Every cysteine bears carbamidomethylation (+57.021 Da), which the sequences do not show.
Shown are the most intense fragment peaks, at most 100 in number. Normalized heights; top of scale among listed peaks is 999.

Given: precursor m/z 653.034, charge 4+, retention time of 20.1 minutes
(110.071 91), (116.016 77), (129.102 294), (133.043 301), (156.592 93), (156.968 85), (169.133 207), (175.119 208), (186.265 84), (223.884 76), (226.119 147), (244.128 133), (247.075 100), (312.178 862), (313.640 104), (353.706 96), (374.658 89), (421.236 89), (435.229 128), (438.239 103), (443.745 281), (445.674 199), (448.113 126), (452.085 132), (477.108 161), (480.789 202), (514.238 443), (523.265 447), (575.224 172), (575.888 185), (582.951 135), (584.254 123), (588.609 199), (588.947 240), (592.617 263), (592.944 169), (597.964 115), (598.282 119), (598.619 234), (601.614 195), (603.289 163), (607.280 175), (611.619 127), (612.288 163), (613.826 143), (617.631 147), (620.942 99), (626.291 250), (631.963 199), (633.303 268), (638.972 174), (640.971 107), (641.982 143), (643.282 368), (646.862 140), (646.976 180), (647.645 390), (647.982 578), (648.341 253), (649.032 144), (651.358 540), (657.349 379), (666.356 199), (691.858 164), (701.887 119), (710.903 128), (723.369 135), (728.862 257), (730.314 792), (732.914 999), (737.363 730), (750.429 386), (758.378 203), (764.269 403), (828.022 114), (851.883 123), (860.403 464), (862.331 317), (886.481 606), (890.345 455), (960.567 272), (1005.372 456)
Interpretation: KDKTLYHPVSGSCMDCSESDHR (high)
Formula: C105H165N33O39S3
Calculated mass: 2608.1105 Da
Backbone bonds with an ion: 13 of 21
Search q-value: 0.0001
From protein: Polypeptide N-acetylgalactosaminyltransferase 10 (GALNT10, Q86SR1)
Protein positions: 551-572
Taxon: Homo sapiens
Neutral mass: 2608.107 Da
Interpreted peaks: y1+ at 175.119 | y2+ at 312.178 | y2++ at 156.592 | y4+ at 514.238 | y5+ at 643.282 | y6+ at 730.314 | y7+ at 890.345 | y7++ at 445.674 | y8+ at 1005.372 | y13++ at 764.269 | y15++ at 862.331 | y15+++ at 575.224 | b2+ at 244.128 | b7+ at 886.481 | b7++ at 443.745 | b11++ at 613.826 | b12++ at 657.349 | b13++ at 737.363 | b15++ at 860.403 | b2-H2O+ at 226.119 | b7-NH3++ at 435.229 | b12-H2O++ at 648.341 | b15-NH3++ at 851.883 | internal-MD at 247.075 | immonium H at 110.071 | immonium C(cam) at 133.043

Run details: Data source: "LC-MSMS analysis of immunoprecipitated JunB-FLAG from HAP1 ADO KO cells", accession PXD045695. Biological source: Homo sapiens. The study asks whether N-terminal cysteine proteins are acetylated by NatA or oxidised by the oxygen-sensing enzyme ADO. Here, FLAG-tagged JunB was immunoprecipitated from ADO knockout HAP1 cells treated with control siRNA or siRNA against NAA10 or NAA20, with two biological replicates each. The JunB N-terminal acetylation status was then determined by LC-MS/MS. Recorded for this sample: strain: HAP1; material: cells; genotype: ADO knockout, transfected with JUNB-FLAG plasmid; health: chronic myelogenous leukemia derived cell line; treatment: non-targeting control siRNA; dose: 25 nM siRNA; medium: IMDM; extract: JUNB-FLAG immunoprecipitation (Flag-Trap), Arg-C digest. Acquisition details: instrument Orbitrap Eclipse, fragmentation HCD.